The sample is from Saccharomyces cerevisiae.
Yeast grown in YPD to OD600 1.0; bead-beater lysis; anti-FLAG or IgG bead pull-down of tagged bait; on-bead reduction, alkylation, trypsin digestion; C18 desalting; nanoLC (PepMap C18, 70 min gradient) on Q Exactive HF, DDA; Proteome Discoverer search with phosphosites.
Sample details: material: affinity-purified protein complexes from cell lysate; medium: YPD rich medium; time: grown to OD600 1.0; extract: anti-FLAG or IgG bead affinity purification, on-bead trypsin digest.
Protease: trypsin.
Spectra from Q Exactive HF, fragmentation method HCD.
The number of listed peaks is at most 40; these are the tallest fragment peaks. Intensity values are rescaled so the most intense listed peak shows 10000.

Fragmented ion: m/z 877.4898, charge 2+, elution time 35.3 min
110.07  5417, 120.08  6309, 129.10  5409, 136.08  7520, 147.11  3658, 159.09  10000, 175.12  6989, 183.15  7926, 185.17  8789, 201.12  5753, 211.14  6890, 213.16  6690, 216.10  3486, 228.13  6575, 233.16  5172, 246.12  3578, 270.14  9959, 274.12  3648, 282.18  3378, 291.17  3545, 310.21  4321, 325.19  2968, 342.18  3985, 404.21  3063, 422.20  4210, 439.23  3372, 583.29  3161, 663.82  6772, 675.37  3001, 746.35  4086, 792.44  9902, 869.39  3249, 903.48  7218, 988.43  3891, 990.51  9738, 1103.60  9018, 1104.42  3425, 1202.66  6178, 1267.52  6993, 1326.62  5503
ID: INNPIVISPTTTVGEAK, probability 0.99
Monoisotopic mass: 1752.9622 Da
Mass error: +1.6 ppm
Matched intensity: 34%
Cleavages seen: 9 of 16
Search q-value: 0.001
Termini: one end was not made by the enzyme
Order not shown by the fragments: I1-N2, P9-V13, G14-A16
Matched peaks: 129.10 -> y1-H2O; 147.11 -> y1; 201.12 -> y2-NH3; 228.13 -> b2; 310.21 -> internal-PIV; 325.19 -> internal-NPI; 342.18 -> b3; 404.21 -> y4; 422.20 -> b4-NH3; 439.23 -> b4; 903.48 -> y9; 990.51 -> y10; 1103.60 -> y11; 1202.66 -> y12